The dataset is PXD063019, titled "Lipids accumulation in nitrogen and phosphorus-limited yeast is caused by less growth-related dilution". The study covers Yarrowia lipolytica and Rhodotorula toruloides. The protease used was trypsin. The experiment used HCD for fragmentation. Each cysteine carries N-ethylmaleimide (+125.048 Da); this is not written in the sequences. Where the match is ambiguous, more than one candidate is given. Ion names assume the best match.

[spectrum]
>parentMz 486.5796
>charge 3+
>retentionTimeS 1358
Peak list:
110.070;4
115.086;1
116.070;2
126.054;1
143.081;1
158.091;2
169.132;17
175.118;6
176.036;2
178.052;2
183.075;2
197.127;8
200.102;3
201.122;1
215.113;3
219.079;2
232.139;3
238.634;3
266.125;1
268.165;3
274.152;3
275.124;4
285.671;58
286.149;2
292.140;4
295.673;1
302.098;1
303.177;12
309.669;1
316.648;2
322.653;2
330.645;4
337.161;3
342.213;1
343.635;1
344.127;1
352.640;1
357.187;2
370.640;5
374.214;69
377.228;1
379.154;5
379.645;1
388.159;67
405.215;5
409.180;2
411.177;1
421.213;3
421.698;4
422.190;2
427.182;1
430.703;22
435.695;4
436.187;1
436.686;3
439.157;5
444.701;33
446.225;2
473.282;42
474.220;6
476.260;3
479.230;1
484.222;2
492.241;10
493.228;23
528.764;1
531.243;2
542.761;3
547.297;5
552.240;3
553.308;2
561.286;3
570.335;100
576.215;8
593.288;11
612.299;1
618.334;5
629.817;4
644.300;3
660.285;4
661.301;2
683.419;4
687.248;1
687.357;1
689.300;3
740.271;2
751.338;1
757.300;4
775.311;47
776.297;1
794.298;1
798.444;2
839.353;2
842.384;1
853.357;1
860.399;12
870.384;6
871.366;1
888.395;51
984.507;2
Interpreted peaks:
mz,ion
175.12,y1 +R
232.14,y2 +G
303.18,y3 +A
374.21,y4 +A
473.28,y5 +V
570.34,y6 +P
285.67,y6 2+
683.42,y7 +L
342.21,y7 2+
798.44,y8 +D
984.51,y10 +GE
561.29,y11 2+ +H
629.82,y12 2+ +H
200.10,b2 +AQ
337.16,b3 +H
474.22,b4 +H
531.24,b5 +G
266.13,b5 2+
660.29,b6 +E
330.65,b6 2+
775.31,b7 +D
388.16,b7 2+
888.40,b8 +L
444.70,b8 2+
493.23,b9 2+ +P
542.76,b10 2+ +V
158.09,y1-NH3
215.11,y2-NH3
286.15,y3-NH3
357.19,y4-NH3
553.31,y6-NH3
183.08,b2-NH3
757.30,b7-H2O
379.15,b7-H2O 2+
379.65,b7-NH3 2+
870.38,b8-H2O
871.37,b8-NH3
435.70,b8-H2O 2+
436.19,b8-NH3 2+
484.22,b9-H2O 2+
446.23,a4
860.40,a8
115.09,int. AA-CO
143.08,int. AA
169.13,int. PV-CO
197.13,int. PV
268.17,int. PVA
275.12,int. HH
302.10,int. GED
439.16,int. HGED
110.07,H immonium
Top candidate: AQHHGEDLPVAAGR
ID confidence: secure, 99%
Mass error: -0.1 ppm; Share of listed intensity explained: 82%; Measured neutral mass: 1456.717 Da